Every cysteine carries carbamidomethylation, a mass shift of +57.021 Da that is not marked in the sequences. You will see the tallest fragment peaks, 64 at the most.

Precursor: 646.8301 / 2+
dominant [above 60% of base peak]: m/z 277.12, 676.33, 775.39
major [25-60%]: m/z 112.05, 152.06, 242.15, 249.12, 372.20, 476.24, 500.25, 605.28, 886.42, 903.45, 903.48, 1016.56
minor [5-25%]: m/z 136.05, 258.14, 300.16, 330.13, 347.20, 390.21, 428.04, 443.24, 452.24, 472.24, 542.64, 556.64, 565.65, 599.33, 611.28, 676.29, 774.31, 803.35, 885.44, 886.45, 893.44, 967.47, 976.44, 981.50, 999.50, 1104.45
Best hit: EFIQVAEEAEK (confidence 99%)
Molecular formula: C57H89N13O21
Intensity explained: 62%
Backbone bonds with an ion: 7 of 10
Organism: Escherichia coli
Observed mass: 1291.646 Da
Order taken from the database: E1-F2, A9-K11
Ion assignments:
- y(3), 347.20
- y(4), 476.24
- y(5), 605.28
- y(6), 676.33
- y(7), 775.39
- y(8), 903.45
- y(8)²⁺, 452.24
- y(9), 1016.56
- b(2), 277.12
- y(8)-H2O, 885.44
- y(8)-NH3, 886.42
- y(9)-NH3, 999.50
- b(3)-H2O, 372.20
- b(4)-H2O, 500.25
- b(5)-H2O, 599.33
- a(2), 249.12
- int. IQ, 242.15
- int. VAE, 300.16

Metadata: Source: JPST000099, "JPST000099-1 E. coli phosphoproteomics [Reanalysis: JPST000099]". Organism of origin: Escherichia coli. The sample: extract: phosphopeptide enrichment. The protease here was trypsin. What were the spectra measured on? TripleTOF 5600.